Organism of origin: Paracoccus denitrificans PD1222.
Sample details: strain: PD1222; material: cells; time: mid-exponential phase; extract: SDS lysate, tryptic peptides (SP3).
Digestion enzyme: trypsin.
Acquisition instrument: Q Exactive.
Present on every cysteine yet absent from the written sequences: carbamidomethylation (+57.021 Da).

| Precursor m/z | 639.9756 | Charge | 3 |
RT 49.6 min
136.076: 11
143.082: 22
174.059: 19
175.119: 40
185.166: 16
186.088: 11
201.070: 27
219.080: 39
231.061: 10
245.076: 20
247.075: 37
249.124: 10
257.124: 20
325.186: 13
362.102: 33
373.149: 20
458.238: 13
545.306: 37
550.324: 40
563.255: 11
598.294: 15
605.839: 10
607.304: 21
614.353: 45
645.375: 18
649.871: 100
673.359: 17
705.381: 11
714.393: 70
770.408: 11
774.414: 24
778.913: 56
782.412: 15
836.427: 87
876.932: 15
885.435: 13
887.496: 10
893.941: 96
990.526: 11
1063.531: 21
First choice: MDDEEAQGLAGRPLPYR
How sure: 99%
Alternative assignments: none in contention
Modifications: none
Chemical formula: C81H128N24O28S
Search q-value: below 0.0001
Assignments: 136.076 -> immonium Y; 175.119 -> y1; 186.088 -> int(QG); 219.080 -> a2; 231.061 -> int(DD); 245.076 -> int(DE); 247.075 -> b2; 257.124 -> int(AQG); 362.102 -> b3; 550.324 -> y10++; 605.839 -> y11-NH3++; 614.353 -> y11++; 645.375 -> y5; 649.871 -> y12++; 705.381 -> y13-H2O++; 714.393 -> y13++; 770.408 -> y14-NH3++; 778.913 -> y14++; 836.427 -> y15++; 885.435 -> y16-NH3++; 893.941 -> y16++